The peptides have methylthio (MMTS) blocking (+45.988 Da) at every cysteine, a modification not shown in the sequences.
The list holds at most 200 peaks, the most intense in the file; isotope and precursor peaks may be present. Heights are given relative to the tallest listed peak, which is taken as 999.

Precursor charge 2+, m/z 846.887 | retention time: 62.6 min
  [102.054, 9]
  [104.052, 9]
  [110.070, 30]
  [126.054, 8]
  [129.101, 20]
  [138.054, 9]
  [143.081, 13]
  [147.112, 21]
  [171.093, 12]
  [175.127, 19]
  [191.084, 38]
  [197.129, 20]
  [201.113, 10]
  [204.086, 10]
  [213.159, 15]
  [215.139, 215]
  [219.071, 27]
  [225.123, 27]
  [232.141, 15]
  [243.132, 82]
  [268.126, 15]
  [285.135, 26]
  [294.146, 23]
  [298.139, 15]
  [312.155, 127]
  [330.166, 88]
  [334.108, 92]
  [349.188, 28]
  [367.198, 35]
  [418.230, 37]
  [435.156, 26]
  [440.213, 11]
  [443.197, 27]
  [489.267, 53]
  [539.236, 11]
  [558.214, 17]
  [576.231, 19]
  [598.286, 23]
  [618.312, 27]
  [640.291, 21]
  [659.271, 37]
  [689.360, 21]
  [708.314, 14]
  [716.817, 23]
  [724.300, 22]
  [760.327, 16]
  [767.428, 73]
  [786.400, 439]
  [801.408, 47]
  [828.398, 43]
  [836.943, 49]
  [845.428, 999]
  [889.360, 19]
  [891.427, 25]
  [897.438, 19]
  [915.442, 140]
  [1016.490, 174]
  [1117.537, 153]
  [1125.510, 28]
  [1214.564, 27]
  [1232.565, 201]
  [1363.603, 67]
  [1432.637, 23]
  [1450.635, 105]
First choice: EISMDTTEPAEAAEAK
Confidence: 99%
Other contenders: nothing close
PTMs: none; Elemental formula: C69H113N17O30S; Monoisotopic mass: 1691.7560 Da; Matched intensity: 57%; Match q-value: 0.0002; Source protein: AT hook domain-containing protein (HPBE_LOCUS7596, A0A183FKD7); Residues: 66-81; Protein's organism: Heligmosomoides polygyrus; Precursor neutral mass: 1691.759 Da
Interpreted peaks:
  786.400 y8
  215.139 a2
  1232.565 y12
  1016.490 y10
  1117.537 y11
  915.442 y9
  312.155 b3-H2O
  1450.635 y14
  334.108 int. SMD
  330.166 b3
  243.132 b2
  1363.603 y13
  489.267 y5
  418.230 y4
  659.271 b6-H2O
  225.123 b2-H2O
  443.197 b4-H2O
  618.312 y6
  1214.564 y12-H2O
  435.156 int. SMDT
  716.817 y14-H2O++
  1432.637 y14-H2O
  147.112 y1
  129.101 y1-H2O
  576.231 b5
  889.360 b8-H2O
  897.438 y9-H2O
  298.139 int. EPA
  143.081 int. AA
  440.213 int. PAEAA
  102.054 a1
  104.052 imm. M

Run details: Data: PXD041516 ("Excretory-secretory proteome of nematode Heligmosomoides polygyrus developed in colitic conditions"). Organism of origin: Heligmosomoides polygyrus bakeri. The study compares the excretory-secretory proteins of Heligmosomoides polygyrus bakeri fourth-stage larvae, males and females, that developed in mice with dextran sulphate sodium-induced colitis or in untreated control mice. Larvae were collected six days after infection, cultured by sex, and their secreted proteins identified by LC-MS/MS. Experimental condition: material: excretory-secretory products; time: L4 stage (6 days post infection). The enzyme used for digestion was trypsin. Mass spectrometer used: LTQ Orbitrap Elite.